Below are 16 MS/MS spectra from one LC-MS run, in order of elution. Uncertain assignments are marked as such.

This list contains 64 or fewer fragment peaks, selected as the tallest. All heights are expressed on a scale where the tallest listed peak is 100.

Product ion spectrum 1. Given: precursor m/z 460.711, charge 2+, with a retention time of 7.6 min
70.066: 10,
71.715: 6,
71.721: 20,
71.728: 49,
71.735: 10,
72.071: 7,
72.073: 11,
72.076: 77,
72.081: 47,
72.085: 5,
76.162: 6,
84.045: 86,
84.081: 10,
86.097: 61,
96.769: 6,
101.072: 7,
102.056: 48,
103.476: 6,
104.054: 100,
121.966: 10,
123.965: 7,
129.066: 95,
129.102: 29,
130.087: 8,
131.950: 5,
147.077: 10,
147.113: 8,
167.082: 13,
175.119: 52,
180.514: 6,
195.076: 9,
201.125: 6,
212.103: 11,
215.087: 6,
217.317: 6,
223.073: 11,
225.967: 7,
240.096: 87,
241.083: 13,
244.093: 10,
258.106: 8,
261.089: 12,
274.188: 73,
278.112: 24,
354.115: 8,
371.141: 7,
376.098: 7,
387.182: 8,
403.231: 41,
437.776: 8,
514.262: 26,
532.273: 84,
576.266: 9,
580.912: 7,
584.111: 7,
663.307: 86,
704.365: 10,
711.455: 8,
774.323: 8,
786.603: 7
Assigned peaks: 72.081 Imm-V, 84.045 Imm-E-H2O, 101.072 Imm-Q, 102.056 a1, 104.054 Imm-M, 175.119 y1, 240.096 b2-H2O, 241.083 b2-NH3, 258.106 b2, 261.089 internal-ME, 274.188 y2, 371.141 b3-H2O, 387.182 y6-H2O^2, 403.231 y3, 514.262 y4-H2O, 532.273 y4, 663.307 y5
Proposed sequence: EQMEEVR
Conf.: strong
Share of listed intensity explained: 55%; Bonds covered: 5 of 6; Observed mass: 919.407 Da

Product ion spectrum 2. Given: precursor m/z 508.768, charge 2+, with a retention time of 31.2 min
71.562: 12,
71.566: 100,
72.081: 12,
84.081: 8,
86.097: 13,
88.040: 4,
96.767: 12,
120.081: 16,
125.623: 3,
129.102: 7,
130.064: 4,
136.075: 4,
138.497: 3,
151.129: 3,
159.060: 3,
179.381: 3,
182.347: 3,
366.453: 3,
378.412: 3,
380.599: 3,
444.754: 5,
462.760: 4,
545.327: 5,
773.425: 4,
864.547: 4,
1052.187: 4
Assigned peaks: -
Proposed sequence: no confident match
Observed mass: 1015.521 Da

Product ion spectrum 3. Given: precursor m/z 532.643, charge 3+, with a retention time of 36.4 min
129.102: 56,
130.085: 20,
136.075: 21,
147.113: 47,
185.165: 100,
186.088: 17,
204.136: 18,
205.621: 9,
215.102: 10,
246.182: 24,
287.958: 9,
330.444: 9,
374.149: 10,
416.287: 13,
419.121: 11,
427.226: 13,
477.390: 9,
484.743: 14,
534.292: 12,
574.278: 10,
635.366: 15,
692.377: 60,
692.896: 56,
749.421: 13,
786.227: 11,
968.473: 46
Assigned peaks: -
Proposed sequence: no peptide assigned
Observed mass: 1594.907 Da

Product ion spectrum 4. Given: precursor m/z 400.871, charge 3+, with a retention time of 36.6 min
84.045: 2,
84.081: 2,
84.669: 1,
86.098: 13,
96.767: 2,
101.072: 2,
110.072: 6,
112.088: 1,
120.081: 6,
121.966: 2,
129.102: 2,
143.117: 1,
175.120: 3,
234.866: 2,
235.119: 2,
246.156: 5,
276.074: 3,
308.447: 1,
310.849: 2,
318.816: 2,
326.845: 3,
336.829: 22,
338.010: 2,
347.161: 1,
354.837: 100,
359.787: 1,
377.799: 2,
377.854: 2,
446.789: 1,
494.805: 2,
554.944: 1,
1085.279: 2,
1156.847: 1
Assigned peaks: -
Proposed sequence: unknown
Observed mass: 1199.591 Da

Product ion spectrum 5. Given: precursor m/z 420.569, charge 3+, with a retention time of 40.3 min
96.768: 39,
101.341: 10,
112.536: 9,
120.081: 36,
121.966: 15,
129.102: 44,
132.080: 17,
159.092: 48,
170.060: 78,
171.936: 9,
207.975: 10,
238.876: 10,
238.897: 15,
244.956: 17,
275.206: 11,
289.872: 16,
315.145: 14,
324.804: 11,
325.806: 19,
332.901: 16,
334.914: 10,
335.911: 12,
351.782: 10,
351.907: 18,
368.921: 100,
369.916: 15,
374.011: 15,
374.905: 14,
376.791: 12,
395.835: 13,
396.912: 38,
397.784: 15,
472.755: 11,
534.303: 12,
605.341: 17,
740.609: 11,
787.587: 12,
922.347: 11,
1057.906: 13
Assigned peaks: 129.102 y1-H2O, 159.092 Imm-W, 275.206 y2, 315.145 b2, 534.303 y4, 605.341 y5
Proposed sequence: WQINIAC[Carbamidomethyl]VKK
Conf.: strong
Share of listed intensity explained: 18%; Bonds covered: 4 of 9; Observed mass: 1258.685 Da

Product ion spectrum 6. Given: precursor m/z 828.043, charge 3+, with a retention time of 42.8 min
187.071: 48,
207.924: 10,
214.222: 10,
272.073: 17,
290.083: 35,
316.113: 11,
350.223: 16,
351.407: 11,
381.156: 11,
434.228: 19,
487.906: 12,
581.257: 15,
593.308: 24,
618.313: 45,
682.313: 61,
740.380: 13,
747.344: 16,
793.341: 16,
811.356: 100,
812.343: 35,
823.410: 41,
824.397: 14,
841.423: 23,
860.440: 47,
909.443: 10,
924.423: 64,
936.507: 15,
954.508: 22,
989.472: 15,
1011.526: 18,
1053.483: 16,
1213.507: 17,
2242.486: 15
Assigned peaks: 187.071 internal-GE, 272.073 internal-EC[Carbamidomethyl]-H2O, 290.083 internal-EC[Carbamidomethyl], 350.223 b3, 381.156 internal-HNE, 434.228 y4, 581.257 y5, 593.308 b5, 618.313 y6-CH4SO, 682.313 y6, 740.380 b6, 793.341 y7-H2O, 811.356 y7, 812.343 y14-H2O^2, 823.410 b7-H2O, 824.397 b7-NH3, 841.423 b7, 860.440 y8-CH4SO, 924.423 y8, 936.507 b8-H2O, 954.508 b8, 1011.526 b9, 1053.483 y9, 1213.507 y10
Proposed sequence: VIHNEFTLGEEC[Carbamidomethyl]ELETM[Oxidation]TGEK
Conf.: very strong
Share of listed intensity explained: 87%; Bonds covered: 13 of 20; Observed mass: 2481.107 Da

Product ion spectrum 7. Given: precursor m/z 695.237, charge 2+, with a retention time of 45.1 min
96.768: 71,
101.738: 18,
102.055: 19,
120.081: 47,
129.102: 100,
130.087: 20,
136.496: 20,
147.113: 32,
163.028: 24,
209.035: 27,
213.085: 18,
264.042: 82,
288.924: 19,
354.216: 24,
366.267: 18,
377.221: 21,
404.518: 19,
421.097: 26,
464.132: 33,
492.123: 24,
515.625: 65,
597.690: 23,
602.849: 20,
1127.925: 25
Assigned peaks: -
Proposed sequence: no peptide assigned
Observed mass: 1388.459 Da

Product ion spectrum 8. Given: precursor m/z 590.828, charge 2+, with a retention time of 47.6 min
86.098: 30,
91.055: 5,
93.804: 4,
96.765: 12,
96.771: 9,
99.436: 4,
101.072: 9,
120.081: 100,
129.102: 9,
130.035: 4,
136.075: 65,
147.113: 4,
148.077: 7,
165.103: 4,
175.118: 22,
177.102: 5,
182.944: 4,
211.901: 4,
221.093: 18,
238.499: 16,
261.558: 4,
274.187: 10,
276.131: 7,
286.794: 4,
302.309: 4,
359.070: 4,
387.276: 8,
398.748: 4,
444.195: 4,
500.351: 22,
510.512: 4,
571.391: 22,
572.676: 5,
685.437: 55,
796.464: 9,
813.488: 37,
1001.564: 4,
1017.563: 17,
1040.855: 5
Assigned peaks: 86.098 Imm-L/I, 101.072 Imm-Q, 120.081 Imm-F, 175.118 y1, 274.187 y2, 276.131 b2, 387.276 y3
Proposed sequence: FQGFSVQLVR
Conf.: very weak
Observed mass: 1179.641 Da

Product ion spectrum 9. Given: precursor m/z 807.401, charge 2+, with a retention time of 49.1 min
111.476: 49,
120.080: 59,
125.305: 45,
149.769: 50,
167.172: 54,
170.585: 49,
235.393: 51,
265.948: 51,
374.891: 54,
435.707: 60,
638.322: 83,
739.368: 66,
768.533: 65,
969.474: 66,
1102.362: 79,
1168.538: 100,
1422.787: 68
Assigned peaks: 120.080 Imm-F, 638.322 y5, 739.368 y6, 969.474 y8
Proposed sequence: FGIQAQMVTTDFQK
Conf.: weak
Observed mass: 1612.787 Da

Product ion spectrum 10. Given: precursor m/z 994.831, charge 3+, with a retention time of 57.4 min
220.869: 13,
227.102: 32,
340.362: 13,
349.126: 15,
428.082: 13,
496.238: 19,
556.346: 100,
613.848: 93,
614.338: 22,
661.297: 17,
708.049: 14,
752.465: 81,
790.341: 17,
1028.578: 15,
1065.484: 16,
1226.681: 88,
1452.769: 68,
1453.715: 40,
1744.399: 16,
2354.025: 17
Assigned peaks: 227.102 internal-PE, 556.346 y5, 613.848 y11^2, 661.297 b6, 752.465 y7, 790.341 b7, 1028.578 y9, 1226.681 y11, 1452.769 y13
Proposed sequence: STC[Carbamidomethyl]AQLENPSVETLPEPTFEPVPIQAK
Conf.: strong
Share of listed intensity explained: 72%; Bonds covered: 7 of 26; Observed mass: 2981.471 Da

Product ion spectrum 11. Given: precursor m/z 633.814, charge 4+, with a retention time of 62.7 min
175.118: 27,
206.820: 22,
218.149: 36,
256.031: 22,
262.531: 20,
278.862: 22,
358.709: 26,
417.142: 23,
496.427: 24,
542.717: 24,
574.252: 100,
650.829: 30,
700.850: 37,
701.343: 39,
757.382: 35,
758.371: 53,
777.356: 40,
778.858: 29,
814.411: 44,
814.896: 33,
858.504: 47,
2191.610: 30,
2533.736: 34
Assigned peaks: 218.149 y2, 574.252 b5, 700.850 y12^2, 757.382 y13^2, 758.371 b7, 814.411 y14^2
Proposed sequence: HGTFMLAFNLTDENRGLSFYAK
Conf.: strong
Share of listed intensity explained: 38%; Bonds covered: 6 of 21; Observed mass: 2531.227 Da

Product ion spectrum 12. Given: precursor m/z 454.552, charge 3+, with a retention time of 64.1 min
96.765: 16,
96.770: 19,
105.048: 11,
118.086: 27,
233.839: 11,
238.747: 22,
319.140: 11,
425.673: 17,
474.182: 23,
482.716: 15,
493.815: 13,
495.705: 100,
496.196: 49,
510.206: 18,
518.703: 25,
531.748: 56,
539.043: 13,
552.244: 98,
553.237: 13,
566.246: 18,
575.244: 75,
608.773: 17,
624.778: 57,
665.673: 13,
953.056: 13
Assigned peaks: -
Proposed sequence: unidentified
Observed mass: 1360.634 Da

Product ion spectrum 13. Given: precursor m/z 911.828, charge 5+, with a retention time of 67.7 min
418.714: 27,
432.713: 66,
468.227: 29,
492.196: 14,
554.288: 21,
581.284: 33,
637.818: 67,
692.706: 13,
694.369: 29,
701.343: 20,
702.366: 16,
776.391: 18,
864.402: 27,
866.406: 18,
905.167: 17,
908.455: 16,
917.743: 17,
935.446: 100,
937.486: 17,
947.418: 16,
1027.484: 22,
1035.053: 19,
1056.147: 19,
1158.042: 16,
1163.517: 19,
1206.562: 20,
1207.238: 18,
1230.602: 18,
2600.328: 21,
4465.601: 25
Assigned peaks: -
Proposed sequence: no peptide assigned
Observed mass: 4554.104 Da

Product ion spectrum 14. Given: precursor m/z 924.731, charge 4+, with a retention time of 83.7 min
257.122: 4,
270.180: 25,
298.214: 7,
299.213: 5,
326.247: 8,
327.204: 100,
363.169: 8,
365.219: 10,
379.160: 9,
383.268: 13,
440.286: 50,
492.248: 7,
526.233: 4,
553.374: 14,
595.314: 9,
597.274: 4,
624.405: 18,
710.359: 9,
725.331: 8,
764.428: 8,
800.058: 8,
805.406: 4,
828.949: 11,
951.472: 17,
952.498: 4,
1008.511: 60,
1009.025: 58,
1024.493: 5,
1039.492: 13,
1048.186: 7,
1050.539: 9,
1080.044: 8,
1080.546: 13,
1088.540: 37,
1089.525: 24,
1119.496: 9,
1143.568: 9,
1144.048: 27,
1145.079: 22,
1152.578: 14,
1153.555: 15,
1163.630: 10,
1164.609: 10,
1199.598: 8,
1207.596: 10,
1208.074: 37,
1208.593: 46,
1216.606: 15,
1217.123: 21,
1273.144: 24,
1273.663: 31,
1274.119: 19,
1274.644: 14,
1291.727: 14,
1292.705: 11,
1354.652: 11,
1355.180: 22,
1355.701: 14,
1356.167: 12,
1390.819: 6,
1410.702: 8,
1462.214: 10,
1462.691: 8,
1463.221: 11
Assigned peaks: -
Proposed sequence: no reliable match
Observed mass: 3694.895 Da

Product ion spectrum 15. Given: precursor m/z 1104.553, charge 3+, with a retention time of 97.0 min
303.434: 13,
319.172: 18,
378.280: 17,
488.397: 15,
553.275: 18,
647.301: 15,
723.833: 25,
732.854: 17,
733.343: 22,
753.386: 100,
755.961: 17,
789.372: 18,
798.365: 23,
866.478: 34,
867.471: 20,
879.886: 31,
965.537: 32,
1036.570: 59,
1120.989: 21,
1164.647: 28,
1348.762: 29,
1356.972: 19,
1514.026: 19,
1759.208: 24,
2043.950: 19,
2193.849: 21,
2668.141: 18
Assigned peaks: -
Proposed sequence: unidentified
Observed mass: 3310.637 Da

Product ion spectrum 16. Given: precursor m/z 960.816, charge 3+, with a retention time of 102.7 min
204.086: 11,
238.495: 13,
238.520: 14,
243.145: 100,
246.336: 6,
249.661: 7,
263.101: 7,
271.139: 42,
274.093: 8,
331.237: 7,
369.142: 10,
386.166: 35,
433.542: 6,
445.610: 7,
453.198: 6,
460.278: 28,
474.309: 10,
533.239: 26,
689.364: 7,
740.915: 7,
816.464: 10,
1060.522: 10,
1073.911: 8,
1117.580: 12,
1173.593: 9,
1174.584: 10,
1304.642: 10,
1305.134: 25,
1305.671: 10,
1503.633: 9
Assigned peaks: -
Proposed sequence: none found
Observed mass: 2879.426 Da

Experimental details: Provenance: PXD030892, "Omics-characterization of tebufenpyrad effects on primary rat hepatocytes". The sample material stems from Rattus norvegicus. Cells lysed in IP lysis buffer; media proteins acetone-precipitated; urea denaturation, TCEP reduction, iodoacetamide alkylation, trypsin digestion, C18 tip desalting; LC-MS/MS on Q Exactive. Sample details: treatment: vehicle (DMSO); dose: 0 µM (1% DMSO); time: 24 h. Protein cleavage by trypsin. Measured on Q Exactive.